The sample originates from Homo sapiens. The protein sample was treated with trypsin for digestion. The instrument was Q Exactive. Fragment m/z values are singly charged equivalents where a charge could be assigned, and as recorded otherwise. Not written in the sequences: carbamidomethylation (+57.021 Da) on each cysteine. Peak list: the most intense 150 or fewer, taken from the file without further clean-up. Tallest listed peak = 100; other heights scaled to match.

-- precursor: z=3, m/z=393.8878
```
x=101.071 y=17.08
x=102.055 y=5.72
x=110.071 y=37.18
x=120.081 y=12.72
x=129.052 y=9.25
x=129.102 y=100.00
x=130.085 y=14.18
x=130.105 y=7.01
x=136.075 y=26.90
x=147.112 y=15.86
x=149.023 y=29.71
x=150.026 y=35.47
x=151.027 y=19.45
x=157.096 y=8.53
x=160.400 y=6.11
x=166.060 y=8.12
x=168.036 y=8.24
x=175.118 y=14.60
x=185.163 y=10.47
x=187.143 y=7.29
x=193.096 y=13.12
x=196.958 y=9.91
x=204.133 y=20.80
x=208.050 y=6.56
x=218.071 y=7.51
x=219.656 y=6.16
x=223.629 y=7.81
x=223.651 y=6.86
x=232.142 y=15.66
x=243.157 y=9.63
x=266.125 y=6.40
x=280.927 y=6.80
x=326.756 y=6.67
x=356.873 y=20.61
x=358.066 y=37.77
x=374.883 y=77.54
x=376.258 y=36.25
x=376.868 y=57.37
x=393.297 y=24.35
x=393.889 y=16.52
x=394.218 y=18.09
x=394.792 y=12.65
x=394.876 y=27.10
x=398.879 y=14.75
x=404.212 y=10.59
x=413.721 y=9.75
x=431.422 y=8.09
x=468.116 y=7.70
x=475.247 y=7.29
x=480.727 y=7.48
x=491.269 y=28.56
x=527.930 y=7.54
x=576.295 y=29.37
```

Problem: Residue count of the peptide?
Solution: A total of 12 residues.

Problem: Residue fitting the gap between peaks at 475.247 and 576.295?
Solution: Subtraction gives 101.048, which matches the residue mass of threonine (T) (101.048).

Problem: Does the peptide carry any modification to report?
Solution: No.

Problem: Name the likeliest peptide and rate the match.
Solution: GAKPHITAAEGK
Assignment confidence: confident

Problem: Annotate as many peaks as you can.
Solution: y1 (147.112), y2 (204.133), y4 (404.212), y5 (475.247), y6 (576.295), y8²⁺ (413.721), b5 (491.269), y1-H2O (129.102), y1-NH3 (130.085), a2 (101.071), imm. E (102.055), imm. H (110.071), y1-H2O isotope (130.105)

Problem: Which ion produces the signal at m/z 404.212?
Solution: For m/z 404.212, the assignment is y4: the last 4 residues (AEGK), charge 1+.